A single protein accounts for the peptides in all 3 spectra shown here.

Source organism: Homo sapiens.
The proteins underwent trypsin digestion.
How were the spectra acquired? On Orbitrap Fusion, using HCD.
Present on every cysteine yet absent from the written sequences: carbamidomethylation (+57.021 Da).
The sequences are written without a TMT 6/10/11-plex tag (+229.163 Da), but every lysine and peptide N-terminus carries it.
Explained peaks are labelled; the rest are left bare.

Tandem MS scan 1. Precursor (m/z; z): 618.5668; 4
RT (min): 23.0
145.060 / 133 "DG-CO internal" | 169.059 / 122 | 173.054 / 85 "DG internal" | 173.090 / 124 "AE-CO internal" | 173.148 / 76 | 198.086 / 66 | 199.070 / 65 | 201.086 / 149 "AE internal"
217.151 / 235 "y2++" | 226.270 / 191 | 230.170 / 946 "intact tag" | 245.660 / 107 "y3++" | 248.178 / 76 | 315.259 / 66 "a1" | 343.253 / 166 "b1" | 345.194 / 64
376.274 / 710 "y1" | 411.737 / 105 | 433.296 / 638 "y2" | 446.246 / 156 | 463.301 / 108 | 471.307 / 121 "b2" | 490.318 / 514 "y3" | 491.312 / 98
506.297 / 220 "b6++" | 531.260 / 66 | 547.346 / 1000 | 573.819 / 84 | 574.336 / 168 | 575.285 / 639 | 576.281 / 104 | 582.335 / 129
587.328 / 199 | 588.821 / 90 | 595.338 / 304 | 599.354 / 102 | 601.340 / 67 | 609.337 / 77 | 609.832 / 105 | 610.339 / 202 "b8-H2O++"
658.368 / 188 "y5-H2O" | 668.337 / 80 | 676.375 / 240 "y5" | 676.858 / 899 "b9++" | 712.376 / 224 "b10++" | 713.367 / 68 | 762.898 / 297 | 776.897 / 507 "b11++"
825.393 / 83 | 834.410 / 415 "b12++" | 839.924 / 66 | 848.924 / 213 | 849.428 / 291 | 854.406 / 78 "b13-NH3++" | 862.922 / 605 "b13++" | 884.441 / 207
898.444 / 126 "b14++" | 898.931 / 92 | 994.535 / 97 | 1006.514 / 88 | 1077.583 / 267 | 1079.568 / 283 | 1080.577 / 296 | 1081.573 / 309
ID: LQQQQRPEDAEDGAEGGGK (secure, 99%)

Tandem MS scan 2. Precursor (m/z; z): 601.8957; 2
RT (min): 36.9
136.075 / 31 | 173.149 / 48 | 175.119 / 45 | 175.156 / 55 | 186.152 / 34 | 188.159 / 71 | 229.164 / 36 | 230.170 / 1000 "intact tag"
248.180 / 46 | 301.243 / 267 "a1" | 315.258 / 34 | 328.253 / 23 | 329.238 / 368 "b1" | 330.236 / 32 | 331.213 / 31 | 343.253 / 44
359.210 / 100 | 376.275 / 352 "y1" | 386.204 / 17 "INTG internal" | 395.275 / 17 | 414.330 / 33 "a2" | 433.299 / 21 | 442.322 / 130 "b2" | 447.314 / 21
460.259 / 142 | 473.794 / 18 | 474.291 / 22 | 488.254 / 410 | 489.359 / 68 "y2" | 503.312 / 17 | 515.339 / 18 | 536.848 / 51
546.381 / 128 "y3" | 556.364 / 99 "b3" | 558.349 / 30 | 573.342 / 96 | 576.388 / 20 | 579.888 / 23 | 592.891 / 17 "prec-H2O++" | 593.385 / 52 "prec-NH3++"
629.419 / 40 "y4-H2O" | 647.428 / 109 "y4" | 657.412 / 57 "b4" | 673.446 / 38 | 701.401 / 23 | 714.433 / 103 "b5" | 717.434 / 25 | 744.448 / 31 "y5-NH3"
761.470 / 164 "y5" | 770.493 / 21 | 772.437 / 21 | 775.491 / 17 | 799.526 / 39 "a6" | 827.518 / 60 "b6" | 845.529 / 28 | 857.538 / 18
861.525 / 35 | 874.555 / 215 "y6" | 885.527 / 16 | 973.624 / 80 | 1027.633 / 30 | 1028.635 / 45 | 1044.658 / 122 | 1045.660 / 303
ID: VINTGIK (secure, 99%)

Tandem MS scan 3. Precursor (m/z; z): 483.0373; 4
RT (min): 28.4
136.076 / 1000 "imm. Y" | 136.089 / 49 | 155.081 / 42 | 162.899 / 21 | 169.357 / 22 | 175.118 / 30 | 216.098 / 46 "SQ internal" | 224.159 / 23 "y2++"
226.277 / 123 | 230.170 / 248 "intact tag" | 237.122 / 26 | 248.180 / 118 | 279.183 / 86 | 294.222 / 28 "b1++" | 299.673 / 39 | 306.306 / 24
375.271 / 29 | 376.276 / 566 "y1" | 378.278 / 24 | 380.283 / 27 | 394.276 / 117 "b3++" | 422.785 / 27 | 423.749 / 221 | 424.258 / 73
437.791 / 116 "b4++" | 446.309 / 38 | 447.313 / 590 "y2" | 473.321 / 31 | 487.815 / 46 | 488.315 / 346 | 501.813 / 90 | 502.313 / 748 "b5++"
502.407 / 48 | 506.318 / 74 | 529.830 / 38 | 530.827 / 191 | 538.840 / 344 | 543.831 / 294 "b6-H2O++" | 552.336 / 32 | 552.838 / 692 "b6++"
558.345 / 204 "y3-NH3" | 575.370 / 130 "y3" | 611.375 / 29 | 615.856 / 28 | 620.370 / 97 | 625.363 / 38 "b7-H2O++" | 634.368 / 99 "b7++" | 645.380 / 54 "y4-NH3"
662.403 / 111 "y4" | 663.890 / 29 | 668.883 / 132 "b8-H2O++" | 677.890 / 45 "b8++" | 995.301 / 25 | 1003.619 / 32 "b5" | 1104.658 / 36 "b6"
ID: KLSSETYSQAK (secure, 99%)

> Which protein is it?
RNA cytosine C(5)-methyltransferase NSUN2 (NSUN2, Q08J23).

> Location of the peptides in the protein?
LQQQQRPEDAEDGAEGGGK (10-28), VINTGIK (580-586), KLSSETYSQAK (640-650).

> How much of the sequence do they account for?
5%, that is 37 of 767 residues.